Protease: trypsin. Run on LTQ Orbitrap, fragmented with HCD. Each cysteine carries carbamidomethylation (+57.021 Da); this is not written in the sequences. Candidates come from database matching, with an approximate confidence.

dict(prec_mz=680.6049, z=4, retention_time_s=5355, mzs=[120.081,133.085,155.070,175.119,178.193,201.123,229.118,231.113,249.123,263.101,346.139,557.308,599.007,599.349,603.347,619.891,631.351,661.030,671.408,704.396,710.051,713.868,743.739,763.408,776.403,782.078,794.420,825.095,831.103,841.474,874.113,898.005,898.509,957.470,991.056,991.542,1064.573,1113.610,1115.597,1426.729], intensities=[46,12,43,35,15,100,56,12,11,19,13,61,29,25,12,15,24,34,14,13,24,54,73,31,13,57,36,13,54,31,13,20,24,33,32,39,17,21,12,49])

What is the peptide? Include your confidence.
VEFDTFGELK[Dimethyl]VPTDK[Dimethyl]YYGAQTVR, 0.90

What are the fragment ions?
175.119: y_1 +R | 631.351: y_6 | 794.420: y_7 +Y | 957.470: y_8 +Y | 1113.610: y_9 +K[Dimethyl] | 557.308: y_9++ | 1426.729: y_12 +PTD | 713.868: y_12++ | 763.408: y_13++ +V | 841.474: y_14++ +K[Dimethyl] | 898.005: y_15++ +L | 599.007: y_15+++ | 991.056: y_17++ +GE | 661.030: y_17+++ | 1064.573: y_18++ +F | 710.051: y_18+++ | 743.739: y_19+++ +T | 782.078: y_20+++ +D | 831.103: y_21+++ +F | 874.113: y_22+++ +E | 229.118: b_2 +VE | 776.403: y_7-H2O | 201.123: a_2 | 231.113: internal TF-H2O | 249.123: internal TF | 263.101: internal FD | 120.081: immonium F | 898.509: y_15++ iso1

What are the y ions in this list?
y1, y6, y7, y8, y9, y12, y13, y14, y15, y17, y18, y19, y20, y21 and y22.

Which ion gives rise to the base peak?
m/z 201.123 is assigned as a_2, that is, the first 2 residues (VE), charge 1+, minus CO.

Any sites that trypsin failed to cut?
Missed cleavages: none.